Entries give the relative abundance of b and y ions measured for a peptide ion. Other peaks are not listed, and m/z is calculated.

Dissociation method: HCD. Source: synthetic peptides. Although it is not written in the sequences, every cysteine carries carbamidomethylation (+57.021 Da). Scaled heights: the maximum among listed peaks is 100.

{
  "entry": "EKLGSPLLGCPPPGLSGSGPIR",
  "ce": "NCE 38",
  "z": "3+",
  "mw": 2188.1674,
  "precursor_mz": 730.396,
  "mz_values": [175.119, 258.145, 306.671, 337.185, 371.229, 385.256, 419.755, 428.250, 442.277, 470.764, 515.282, 519.291, 528.281, 529.309, 567.817, 586.331, 612.335, 673.363, 702.371, 725.419, 786.447, 838.503, 843.468, 881.469, 895.525, 940.521, 1037.574, 1055.555, 1134.627, 1294.657, 1351.679],
  "intensity_values": [11.73, 5.58, 1.51, 3.85, 5.29, 2.51, 0.95, 1.16, 4.76, 24.06, 3.71, 74.61, 0.99, 4.69, 18.09, 14.38, 1.98, 33.13, 1.24, 9.54, 11.09, 2.98, 29.64, 2.81, 4.30, 100.00, 51.76, 6.67, 30.13, 1.17, 3.69],
  "annotation": ["y1+", "b2+", "b6++", "y7++", "b3+", "y3+", "b8++", "b4+", "y4+", "y10++", "b5+", "y11++", "b10++", "y5+", "y12++", "y6+", "b6+", "y7+", "b14++", "b7+", "y8+", "b8+", "y9+", "y18++", "b9+", "y10+", "y11+", "b10+", "y12+", "y13+", "y14+"]
}

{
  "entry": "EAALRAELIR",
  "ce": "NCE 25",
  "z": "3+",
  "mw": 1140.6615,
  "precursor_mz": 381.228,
  "mz_values": [144.605, 175.119, 201.087, 201.147, 265.668, 271.158, 272.124, 288.203, 301.187, 306.677, 379.238, 401.287, 435.780, 471.298, 506.817, 530.330, 541.309, 601.367, 612.346],
  "intensity_values": [0.23, 8.17, 2.23, 1.37, 0.05, 1.51, 0.14, 10.74, 0.18, 0.14, 63.38, 21.03, 64.65, 100.00, 13.54, 5.29, 2.35, 5.84, 0.27],
  "annotation": ["y2++", "y1+", "b2+", "y3++", "y4++", "b5++", "b3+", "y2+", "y5++", "b6++", "y6++", "y3+", "y7++", "y8++", "y9++", "y4+", "b5+", "y5+", "b6+"]
}

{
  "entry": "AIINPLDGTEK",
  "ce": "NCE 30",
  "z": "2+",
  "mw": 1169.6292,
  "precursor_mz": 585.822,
  "mz_values": [147.113, 185.128, 276.155, 298.213, 380.198, 412.255, 434.225, 437.219, 549.251, 662.336, 759.388, 873.431, 986.515],
  "intensity_values": [39.53, 73.49, 8.35, 19.74, 29.44, 6.02, 13.89, 8.25, 9.78, 8.45, 100.00, 54.10, 40.67],
  "annotation": ["y1+", "b2+", "y2+", "b3+", "y7++", "b4+", "y4+", "y8++", "y5+", "y6+", "y7+", "y8+", "y9+"]
}

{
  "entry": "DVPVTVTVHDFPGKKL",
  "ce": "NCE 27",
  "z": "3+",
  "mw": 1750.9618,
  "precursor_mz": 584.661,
  "mz_values": [132.102, 215.103, 260.197, 312.155, 345.221, 388.292, 445.313, 471.264, 520.798, 542.366, 571.322, 620.856, 671.380, 689.434, 720.914, 769.440, 804.461, 811.456, 941.520, 1040.589, 1141.636, 1240.705, 1341.753],
  "intensity_values": [5.98, 19.62, 13.72, 1.69, 1.89, 1.08, 1.07, 6.83, 1.00, 12.32, 7.10, 7.16, 73.63, 9.13, 21.64, 100.00, 6.34, 2.07, 6.96, 2.29, 4.89, 1.26, 1.62],
  "annotation": ["y1+", "b2+", "y2+", "b3+", "y6++", "y3+", "y4+", "y8++", "y9++", "y5+", "y10++", "y11++", "y12++", "y6+", "y13++", "y14++", "y7+", "b8+", "y8+", "y9+", "y10+", "y11+", "y12+"]
}

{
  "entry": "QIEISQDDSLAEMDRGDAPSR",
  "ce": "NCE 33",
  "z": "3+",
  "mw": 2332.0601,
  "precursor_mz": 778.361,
  "mz_values": [175.119, 242.150, 371.193, 379.699, 430.241, 602.289, 702.830, 758.390, 760.344, 817.857, 881.887, 925.403, 981.945, 1046.466],
  "intensity_values": [47.56, 27.56, 18.65, 21.74, 100.00, 14.27, 56.05, 17.27, 53.71, 29.25, 19.91, 81.10, 27.95, 59.13],
  "annotation": ["y1+", "b2+", "b3+", "y7++", "y4+", "y6+", "y13++", "y7+", "y14++", "y15++", "y16++", "y17++", "y18++", "y19++"]
}

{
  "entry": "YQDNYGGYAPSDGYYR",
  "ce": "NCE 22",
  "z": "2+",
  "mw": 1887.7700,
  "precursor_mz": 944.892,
  "mz_values": [175.119, 292.129, 338.182, 407.156, 501.246, 521.199, 558.267, 673.294, 684.262, 684.796, 741.284, 741.818, 760.326, 798.305, 799.331, 857.379, 863.361, 928.416, 961.369, 1032.406, 1091.479, 1129.458, 1148.501, 1205.522, 1216.491, 1331.517, 1368.585, 1388.539, 1482.628, 1551.602, 1597.655, 1714.666],
  "intensity_values": [6.49, 23.33, 7.35, 9.47, 1.63, 11.63, 15.72, 3.49, 23.46, 0.91, 6.13, 0.45, 3.29, 3.49, 3.18, 100.00, 2.67, 54.20, 9.69, 20.03, 9.54, 0.44, 12.33, 40.28, 0.62, 2.59, 7.93, 0.44, 4.20, 1.02, 12.33, 0.79],
  "annotation": ["y1+", "b2+", "y2+", "b3+", "y3+", "b4+", "y4+", "y5+", "b5+", "y12++", "b6+", "y13++", "y6+", "b7+", "y14++", "y7+", "y15++", "y8+", "b8+", "b9+", "y9+", "b10+", "y10+", "y11+", "b11+", "b12+", "y12+", "b13+", "y13+", "b14+", "y14+", "b15+"]
}

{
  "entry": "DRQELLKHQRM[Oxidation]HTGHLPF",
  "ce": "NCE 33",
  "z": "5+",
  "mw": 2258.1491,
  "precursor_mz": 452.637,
  "mz_values": [166.086, 263.139, 265.122, 272.135, 321.664, 336.179, 340.858, 376.223, 400.194, 435.578, 510.783, 529.237, 539.953, 563.958, 570.303, 574.812, 582.965, 620.661, 628.652, 642.321, 652.863, 666.346, 755.405, 794.910, 873.944, 883.500],
  "intensity_values": [29.22, 100.00, 1.97, 7.79, 0.77, 0.87, 0.59, 2.91, 9.43, 0.75, 1.62, 22.12, 1.26, 2.60, 1.14, 0.86, 16.46, 2.46, 34.74, 6.05, 1.25, 1.20, 4.13, 1.36, 5.92, 2.06],
  "annotation": ["y1+", "y2+", "b4++", "b2+", "b5++", "y6++", "b8+++", "y3+", "b3+", "b10+++", "b8++", "b4+", "y13+++", "b13+++", "y5+", "b9++", "b14+++", "y15+++", "b15+++", "b5+", "b10++", "b16+++", "b6+", "b12++", "b14++", "b7+"]
}

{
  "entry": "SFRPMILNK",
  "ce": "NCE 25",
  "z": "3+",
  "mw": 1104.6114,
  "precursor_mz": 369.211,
  "mz_values": [147.113, 187.624, 196.108, 235.108, 244.166, 244.634, 261.156, 310.155, 358.212, 366.697, 374.240, 391.209, 436.263, 487.324, 509.797, 618.364, 619.302, 715.417, 732.386, 845.470],
  "intensity_values": [24.69, 4.11, 9.52, 5.25, 3.31, 6.28, 45.41, 4.60, 6.21, 1.57, 64.89, 32.91, 100.00, 31.45, 86.18, 5.86, 64.26, 6.07, 11.25, 1.96],
  "annotation": ["y1+", "y3++", "b3++", "b2+", "y4++", "b4++", "y2+", "b5++", "y6++", "b6++", "y3+", "b3+", "y7++", "y4+", "y8++", "y5+", "b5+", "y6+", "b6+", "b7+"]
}

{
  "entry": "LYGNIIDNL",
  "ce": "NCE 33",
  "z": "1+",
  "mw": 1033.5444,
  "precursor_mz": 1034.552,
  "mz_values": [246.145, 277.155, 334.176, 361.172, 448.219, 474.256, 561.303, 674.387, 789.414, 903.457],
  "intensity_values": [7.18, 43.43, 16.71, 3.74, 100.00, 4.21, 55.37, 5.44, 4.20, 1.58],
  "annotation": ["y2+", "b2+", "b3+", "y3+", "b4+", "y4+", "b5+", "b6+", "b7+", "b8+"]
}

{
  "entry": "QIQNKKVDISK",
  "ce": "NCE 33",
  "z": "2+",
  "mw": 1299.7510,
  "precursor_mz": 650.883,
  "mz_values": [147.113, 234.145, 242.150, 347.229, 586.854, 689.419, 817.514, 931.557, 1059.616],
  "intensity_values": [41.02, 100.00, 17.94, 28.44, 18.88, 26.56, 26.03, 40.38, 29.47],
  "annotation": ["y1+", "y2+", "b2+", "y3+", "y10++", "y6+", "y7+", "y8+", "y9+"]
}

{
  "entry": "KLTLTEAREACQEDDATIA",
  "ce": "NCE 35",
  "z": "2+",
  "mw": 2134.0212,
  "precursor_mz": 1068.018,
  "mz_values": [203.139, 242.186, 343.234, 456.318, 637.332, 701.361, 765.883, 823.396, 880.910, 916.428, 966.952, 1023.494, 1042.589, 1113.626, 1273.657],
  "intensity_values": [25.30, 39.82, 27.73, 16.41, 16.22, 14.59, 14.55, 41.56, 100.00, 29.92, 17.99, 11.57, 16.04, 16.73, 13.89],
  "annotation": ["y2+", "b2+", "b3+", "b4+", "b11++", "b12++", "b13++", "b14++", "b15++", "b16++", "b17++", "b18++", "b9+", "b10+", "b11+"]
}